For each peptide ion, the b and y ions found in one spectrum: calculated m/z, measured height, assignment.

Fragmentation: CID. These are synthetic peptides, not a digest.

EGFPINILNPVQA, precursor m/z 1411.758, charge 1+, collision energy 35
(414.235, 5) (y_4)
(528.278, 25) (y_5)
(544.277, 11) (b_5)
(641.362, 22) (y_6)
(658.320, 5) (b_6)
(754.446, 41) (y_7)
(771.404, 26) (b_7)
(868.489, 32) (y_8)
(884.488, 30) (b_8)
(981.573, 100) (y_9)
(998.531, 88) (b_9)
(1078.625, 78) (y_10)
(1095.583, 22) (b_10)
(1194.652, 58) (b_11)
(1225.694, 29) (y_11)
(1282.715, 23) (y_12)
(1322.710, 95) (b_12)

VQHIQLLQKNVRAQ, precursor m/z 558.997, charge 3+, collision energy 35
(228.134, 5) (b_2)
(358.214, 2) (y_6++)
(365.193, 5) (b_3)
(374.215, 2) (y_3)
(422.243, 1) (y_7++)
(473.283, 3) (y_4)
(478.277, 11) (b_4)
(478.785, 3) (y_8++)
(535.327, 3) (y_9++)
(544.832, 1) (b_9++)
(587.326, 9) (y_5)
(599.357, 10) (y_10++)
(601.854, 1) (b_10++)
(606.336, 2) (b_5)
(651.388, 3) (b_11++)
(655.899, 25) (y_11++)
(715.421, 7) (y_6)
(719.420, 2) (b_6)
(724.428, 100) (y_12++)
(764.957, 1) (b_13++)
(788.458, 2) (y_13++)
(832.504, 2) (b_7)
(843.480, 2) (y_7)
(960.562, 2) (b_8)

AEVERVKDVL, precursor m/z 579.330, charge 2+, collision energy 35
(201.087, 18) (b_2)
(231.170, 10) (y_2)
(300.155, 5) (b_3)
(346.197, 2) (y_3)
(365.235, 2) (y_6++)
(406.735, 6) (b_7++)
(429.198, 5) (b_4)
(464.248, 61) (b_8++)
(474.292, 10) (y_4)
(479.290, 49) (y_8++)
(513.783, 100) (b_9++)
(543.811, 7) (y_9++)
(573.361, 2) (y_5)
(585.299, 6) (b_5)
(684.367, 18) (b_6)
(729.462, 11) (y_6)
(812.462, 45) (b_7)
(858.504, 10) (y_7)
(927.489, 29) (b_8)
(957.573, 13) (y_8)
(1026.558, 1) (b_9)

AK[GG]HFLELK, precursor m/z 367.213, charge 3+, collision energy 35
(147.113, 9) (y_1)
(226.124, 8) (b_3++)
(260.197, 93) (y_2)
(299.658, 8) (b_4++)
(314.182, 9) (b_2)
(325.200, 25) (y_5++)
(356.200, 47) (b_5++)
(389.239, 11) (y_3)
(393.729, 27) (y_6++)
(420.722, 100) (b_6++)
(451.241, 16) (b_3)
(477.264, 15) (b_7++)
(502.324, 17) (y_4)
(514.798, 5) (y_7++)
(598.310, 2) (b_4)
(649.392, 10) (y_5)
(711.394, 2) (b_5)
(786.451, 15) (y_6)
(840.436, 1) (b_6)

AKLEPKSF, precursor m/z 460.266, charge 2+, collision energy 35
(166.086, 9) (y_1)
(200.139, 41) (b_2)
(253.118, 18) (y_2)
(270.163, 4) (b_5++)
(313.223, 15) (b_3)
(334.211, 1) (b_6++)
(377.727, 11) (b_7++)
(381.213, 5) (y_3)
(424.747, 23) (y_7++)
(442.266, 42) (b_4)
(478.266, 85) (y_4)
(539.319, 1) (b_5)
(607.309, 23) (y_5)
(667.414, 37) (b_6)
(720.393, 100) (y_6)
(754.446, 4) (b_7)

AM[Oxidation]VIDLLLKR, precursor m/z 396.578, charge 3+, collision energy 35
(219.080, 11) (b_2)
(265.195, 1) (y_4++)
(303.214, 2) (y_2)
(318.148, 6) (b_3)
(321.737, 31) (y_5++)
(379.250, 10) (y_6++)
(416.298, 3) (y_3)
(435.792, 24) (y_7++)
(485.326, 100) (y_8++)
(529.382, 4) (y_4)
(546.259, 5) (b_5)
(558.844, 8) (y_9++)
(757.493, 2) (y_6)